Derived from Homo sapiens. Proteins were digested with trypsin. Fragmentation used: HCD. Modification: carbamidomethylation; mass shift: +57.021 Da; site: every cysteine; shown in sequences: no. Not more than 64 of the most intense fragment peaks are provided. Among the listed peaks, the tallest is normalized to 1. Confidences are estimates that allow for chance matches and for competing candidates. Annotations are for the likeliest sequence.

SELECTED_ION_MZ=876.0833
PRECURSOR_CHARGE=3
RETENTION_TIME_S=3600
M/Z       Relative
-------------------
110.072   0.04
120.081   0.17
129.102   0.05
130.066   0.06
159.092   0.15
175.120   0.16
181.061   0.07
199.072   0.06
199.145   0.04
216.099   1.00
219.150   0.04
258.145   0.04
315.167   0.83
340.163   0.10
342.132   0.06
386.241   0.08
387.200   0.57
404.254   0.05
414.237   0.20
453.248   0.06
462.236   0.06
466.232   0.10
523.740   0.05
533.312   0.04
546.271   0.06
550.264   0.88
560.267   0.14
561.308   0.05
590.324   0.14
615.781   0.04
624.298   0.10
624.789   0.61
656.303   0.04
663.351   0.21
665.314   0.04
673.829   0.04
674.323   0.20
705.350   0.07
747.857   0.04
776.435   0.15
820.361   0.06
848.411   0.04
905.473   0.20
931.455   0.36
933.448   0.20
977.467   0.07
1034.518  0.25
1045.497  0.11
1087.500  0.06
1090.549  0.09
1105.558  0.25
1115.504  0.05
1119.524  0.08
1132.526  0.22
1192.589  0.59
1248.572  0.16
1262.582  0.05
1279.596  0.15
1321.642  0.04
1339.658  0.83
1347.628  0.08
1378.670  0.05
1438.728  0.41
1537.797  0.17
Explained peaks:
y3	404.254
y7	931.455
y7²⁺	466.232
y8	1045.497
y9	1132.526
y10	1279.596
y11	1378.670
y17²⁺	1087.500
b3	340.163
b4	453.248
b7	820.361
b8	933.448
b9	1119.524
b9²⁺	560.267
b10	1248.572
b10²⁺	624.789
b11	1347.628
b11²⁺	674.323
b12²⁺	747.857
y1-H2O	129.102
y2-H2O	258.145
y3-H2O	386.241
y9-NH3	1115.504
y10-NH3	1262.582
b10-H2O²⁺	615.781
b11-H2O²⁺	665.314
PED internal	342.132
PEDWK internal	656.303
immonium H	110.072
immonium F	120.081
immonium W	159.092
Peptide candidates:
1) TTHLHN(deam)DLWEVFSNPEDWKEK: very high
Theoretical neutral mass: 2625.2136 Da
Precursor mass error: +5.5 ppm
Matched intensity: 32%
Cleavages seen: 11 of 20
Source protein: Procollagen-lysine,2-oxoglutarate 5-dioxygenase 1 (PLOD1, Q02809)
Protein positions: 513-533
Neutral mass: 2625.228 Da
Residues whose order the peaks leave open: T1-H3, H5-D7, P15-W18, K19-K21
Probably co-isolated: SQVVFSAEELIYPDR (2+, m/z 876.95): y1 175.120, b2 216.099, b3 315.167, y3 387.200, b4 414.237, y4 550.264, b5 561.308, y5 663.351, y6 776.435, y7 905.473, b9 977.467, y8 1034.518, b10 1090.549, y9 1105.558, y10 1192.589, y11 1339.658, y12 1438.728, y13 1537.797